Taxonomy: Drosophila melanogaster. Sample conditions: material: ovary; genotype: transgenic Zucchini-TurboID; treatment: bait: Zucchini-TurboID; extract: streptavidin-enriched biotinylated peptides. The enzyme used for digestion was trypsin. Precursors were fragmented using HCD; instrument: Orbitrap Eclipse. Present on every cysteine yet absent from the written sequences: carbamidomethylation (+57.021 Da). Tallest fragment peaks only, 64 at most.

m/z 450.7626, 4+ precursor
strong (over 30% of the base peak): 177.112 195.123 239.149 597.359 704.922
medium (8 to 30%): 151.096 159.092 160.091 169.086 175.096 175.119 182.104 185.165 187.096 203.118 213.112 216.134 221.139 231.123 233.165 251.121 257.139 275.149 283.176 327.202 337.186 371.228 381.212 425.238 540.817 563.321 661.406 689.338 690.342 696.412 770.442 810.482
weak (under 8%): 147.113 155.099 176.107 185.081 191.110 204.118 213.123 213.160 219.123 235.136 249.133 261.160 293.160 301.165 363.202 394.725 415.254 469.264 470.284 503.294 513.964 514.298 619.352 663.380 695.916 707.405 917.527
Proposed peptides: {"LFMSKINRPPLSLQR": 0.99}
Modified residues: none
Error: -1.5 ppm
Matched intensity: 30%
Backbone bonds with an ion: 8 of 14
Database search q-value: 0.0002
Protein match: Large ribosomal subunit protein eL18 (RpL18, Q9VS34)
Taxon: Drosophila melanogaster
Measured neutral mass: 1799.021 Da
Peak assignments: 175.119 = y1, 233.165 = a2, 261.160 = b2, 470.284 = y12+++, 503.294 = y4, 513.964 = y13+++, 514.298 = y13+++ isotope, 540.817 = y9++, 597.359 = y10++, 661.406 = y11++, 695.916 = y12-H2O++, 704.922 = y12++, 770.442 = y13++, 810.482 = y7